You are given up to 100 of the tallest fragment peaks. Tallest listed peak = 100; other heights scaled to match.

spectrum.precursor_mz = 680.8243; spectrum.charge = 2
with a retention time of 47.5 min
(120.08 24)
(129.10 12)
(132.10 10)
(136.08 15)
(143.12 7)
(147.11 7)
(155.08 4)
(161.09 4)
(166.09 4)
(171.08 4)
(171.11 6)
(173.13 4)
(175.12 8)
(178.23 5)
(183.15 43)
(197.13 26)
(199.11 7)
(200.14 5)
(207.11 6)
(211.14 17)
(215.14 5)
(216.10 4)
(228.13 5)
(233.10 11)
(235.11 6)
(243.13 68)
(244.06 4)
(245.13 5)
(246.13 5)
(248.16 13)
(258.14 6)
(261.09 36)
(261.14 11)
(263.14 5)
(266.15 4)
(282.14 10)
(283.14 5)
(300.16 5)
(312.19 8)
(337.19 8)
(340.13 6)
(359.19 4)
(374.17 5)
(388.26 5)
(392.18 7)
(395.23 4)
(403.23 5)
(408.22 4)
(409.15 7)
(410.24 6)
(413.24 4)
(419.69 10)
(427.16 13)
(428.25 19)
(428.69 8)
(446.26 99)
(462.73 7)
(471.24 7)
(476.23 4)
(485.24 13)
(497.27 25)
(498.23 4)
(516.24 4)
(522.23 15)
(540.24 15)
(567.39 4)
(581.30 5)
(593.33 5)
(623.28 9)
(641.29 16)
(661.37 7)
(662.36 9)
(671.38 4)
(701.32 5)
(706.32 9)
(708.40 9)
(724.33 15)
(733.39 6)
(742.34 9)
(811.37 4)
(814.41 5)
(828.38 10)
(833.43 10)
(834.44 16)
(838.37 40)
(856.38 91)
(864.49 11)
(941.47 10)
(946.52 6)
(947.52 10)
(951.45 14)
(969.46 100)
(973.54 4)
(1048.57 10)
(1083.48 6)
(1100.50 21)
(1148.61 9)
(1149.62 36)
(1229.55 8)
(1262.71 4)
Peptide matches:
#1 DSHSLTTNIMEI, 99%
Elemental formula: C56H93N15O22S | Theoretical neutral mass: 1359.6340 Da | Precursor mass error: +0.0 ppm | Explained intensity: 50% | Source protein: Fibrinogen alpha chain (FGA, P02671)
Peak identities: 132.10 [y1+] | 197.13 [internal LT-H2O] | 200.14 [internal NI-CO] | 215.14 [internal LT] | 216.10 [internal TN] | 228.13 [internal NI] | 233.10 [internal ME-CO] | 243.13 [y2-H2O+] | 245.13 [internal IM] | 261.09 [internal ME] | 261.14 [y2+] | 340.13 [b3+] | 374.17 [y3-H2O+] | 392.18 [y3+] | 409.15 [b4-H2O+] | 419.69 [b8-H2O++] | 427.16 [b4+] | 428.69 [b8++] | 476.23 [b9-H2O++] | 485.24 [b9++] | 522.23 [b5-H2O+] | 540.24 [b5+] | 623.28 [b6-H2O+] | 641.29 [b6+] | 724.33 [b7-H2O+] | 742.34 [b7+] | 828.38 [a8+] | 838.37 [b8-H2O+] | 856.38 [b8+] | 941.47 [a9+] | 951.45 [b9-H2O+] | 969.46 [b9+] | 1083.48 [b10-NH3+] | 1100.50 [b10+] | 1229.55 [b11+]

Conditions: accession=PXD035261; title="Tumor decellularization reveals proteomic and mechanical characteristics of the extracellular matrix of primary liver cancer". The biological material was derived from Homo sapiens. The digestion used trypsin. Peptides were fragmented with HCD and the spectra were recorded on Orbitrap Fusion Lumos.